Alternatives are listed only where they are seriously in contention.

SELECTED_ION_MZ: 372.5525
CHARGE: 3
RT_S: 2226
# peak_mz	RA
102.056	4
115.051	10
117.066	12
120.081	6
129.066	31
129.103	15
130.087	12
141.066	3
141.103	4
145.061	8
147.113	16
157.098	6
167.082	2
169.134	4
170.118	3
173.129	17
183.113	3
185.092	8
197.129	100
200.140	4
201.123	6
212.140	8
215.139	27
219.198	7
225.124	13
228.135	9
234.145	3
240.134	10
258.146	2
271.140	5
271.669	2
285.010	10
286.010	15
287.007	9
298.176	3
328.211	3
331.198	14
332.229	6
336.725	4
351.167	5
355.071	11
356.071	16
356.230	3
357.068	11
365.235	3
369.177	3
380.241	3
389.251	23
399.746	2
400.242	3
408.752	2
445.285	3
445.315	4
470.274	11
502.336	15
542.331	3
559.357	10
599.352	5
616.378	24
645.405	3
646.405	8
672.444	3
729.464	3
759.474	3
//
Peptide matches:
  EIGSINLK[GG]K | 99%
Calculated monoisotopic mass: 1114.6346 Da
Mass error: +0.9 ppm
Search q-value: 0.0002
Order not shown by the fragments: E1-G3
Peak identities: y1 147.113, y2 389.251, y3 502.336, y4 616.378, y5 729.464, y5++ 365.235, y6++ 408.752, y1-H2O 129.103, y1-NH3 130.087, y4-NH3 599.352, y6-H2O++ 399.746, y6-NH3++ 400.242, b2-H2O 225.124, b4-H2O 369.177, a1 102.056, a2 215.139, IGS-H2O internal 240.134, IGS internal 258.146, NLK[GG] internal 470.274

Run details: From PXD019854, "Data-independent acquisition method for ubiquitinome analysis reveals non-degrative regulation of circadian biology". The sample material stems from Homo sapiens. Recorded for this sample: strain: U2OS; material: cells; treatment: MG132 (proteasome inhibitor); dose: 10 µM; time: 4 h; medium: DMEM with 10% fetal bovine serum; extract: diGly (K-ε-GG) antibody enrichment; fraction: pool P1. The proteins were cleaved with trypsin. These are HCD spectra acquired on Q Exactive.